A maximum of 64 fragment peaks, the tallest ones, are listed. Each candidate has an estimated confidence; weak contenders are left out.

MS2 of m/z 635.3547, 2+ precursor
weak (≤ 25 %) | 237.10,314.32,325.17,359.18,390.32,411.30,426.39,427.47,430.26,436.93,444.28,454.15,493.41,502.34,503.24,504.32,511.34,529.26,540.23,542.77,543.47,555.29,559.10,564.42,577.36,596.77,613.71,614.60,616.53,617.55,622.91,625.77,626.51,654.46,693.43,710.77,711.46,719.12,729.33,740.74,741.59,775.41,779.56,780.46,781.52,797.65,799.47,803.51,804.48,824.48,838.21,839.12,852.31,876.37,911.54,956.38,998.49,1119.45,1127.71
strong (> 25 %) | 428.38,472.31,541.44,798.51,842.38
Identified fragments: y2 314.32, b4 359.18, y3-NH3 411.30, y3 428.38, a5 444.28, b5-H2O 454.15, b5 472.31, b6-H2O 511.34, b6 529.26, y4 541.44, y10++ 564.42, b7 616.53, precursor-H2O++ 626.51, y5 654.46, b8-H2O 711.46, b8 729.33, y6 741.59, y7-H2O 780.46, y7 798.51, y7 isotope 799.47, b9-H2O 824.48, b9 842.38, y8 911.54, b10 956.38, y9 998.49, b11 1119.45, y10 1127.71
Proposed peptides: {"AAESLGSLLNYK(+4.03)": "99%"}
Molecular formula: C56H88[2H]4N14O19
Error: +2.7 ppm
Bond coverage: 10 of 11
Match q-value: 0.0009
Neutral mass: 1268.695 Da

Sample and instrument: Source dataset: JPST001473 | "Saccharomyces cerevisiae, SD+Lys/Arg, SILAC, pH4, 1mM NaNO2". The biological source of the sample is Saccharomyces cerevisiae. Recorded for this sample: material: whole cells; medium: SD medium pH 4.0 with arginine and lysine; time: 1 h; extract: SDS-PAGE gel slice, trypsin digest; silac mix: light untreated control and heavy 1 mM NaNO2. Digestion protease: trypsin. Spectra from LTQ Orbitrap, fragmentation method CID. Low-resolution MS/MS; allow 0.5 m/z on fragment masses.